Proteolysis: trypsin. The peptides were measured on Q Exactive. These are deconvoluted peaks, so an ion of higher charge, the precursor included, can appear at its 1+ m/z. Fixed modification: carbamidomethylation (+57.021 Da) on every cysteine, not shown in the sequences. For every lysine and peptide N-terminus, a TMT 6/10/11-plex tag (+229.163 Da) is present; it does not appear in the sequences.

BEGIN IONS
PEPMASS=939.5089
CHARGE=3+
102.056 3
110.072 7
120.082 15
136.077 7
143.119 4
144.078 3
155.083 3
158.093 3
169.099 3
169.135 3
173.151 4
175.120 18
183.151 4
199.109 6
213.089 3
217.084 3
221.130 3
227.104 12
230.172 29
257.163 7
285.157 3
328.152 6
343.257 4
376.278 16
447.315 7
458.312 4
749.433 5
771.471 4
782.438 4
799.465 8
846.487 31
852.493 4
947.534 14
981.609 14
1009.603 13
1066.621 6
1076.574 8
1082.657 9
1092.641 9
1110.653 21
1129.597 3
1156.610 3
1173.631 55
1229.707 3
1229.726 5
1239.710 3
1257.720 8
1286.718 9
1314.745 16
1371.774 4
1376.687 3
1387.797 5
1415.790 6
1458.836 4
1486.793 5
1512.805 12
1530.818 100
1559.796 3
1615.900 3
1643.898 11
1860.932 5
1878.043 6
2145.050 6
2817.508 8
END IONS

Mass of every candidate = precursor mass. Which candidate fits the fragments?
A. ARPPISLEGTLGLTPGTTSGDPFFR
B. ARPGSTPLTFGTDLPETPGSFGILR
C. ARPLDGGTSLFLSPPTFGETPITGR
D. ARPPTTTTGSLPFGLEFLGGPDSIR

Option B.

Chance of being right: 0.99
Peak labels:
m/z 175.12: y1
m/z 458.31: y4
m/z 749.43: y7
m/z 846.49: y8
m/z 947.53: y9
m/z 1076.57: y10
m/z 1173.63: y11
m/z 1286.72: y12
m/z 799.47: b6
m/z 1009.60: b8
m/z 1110.65: b9
m/z 1257.72: b10
m/z 1314.75: b11
m/z 1415.79: b12
m/z 1530.82: b13
m/z 1643.90: b14
m/z 158.09: y1-NH3
m/z 1156.61: y11-NH3
m/z 782.44: b6-NH3
m/z 1092.64: b9-H2O
m/z 1239.71: b10-H2O
m/z 1512.81: b13-H2O
m/z 771.47: a6
m/z 981.61: a8
m/z 1082.66: a9
m/z 1229.73: a10
m/z 1387.80: a12
m/z 1615.90: a14
m/z 155.08: int. PG
m/z 199.11: int. TP
m/z 217.08: int. TD
m/z 227.10: int. PE
m/z 328.15: int. PET
m/z 102.06: imm(E)
m/z 120.08: imm(F)
m/z 230.17: cleaved tag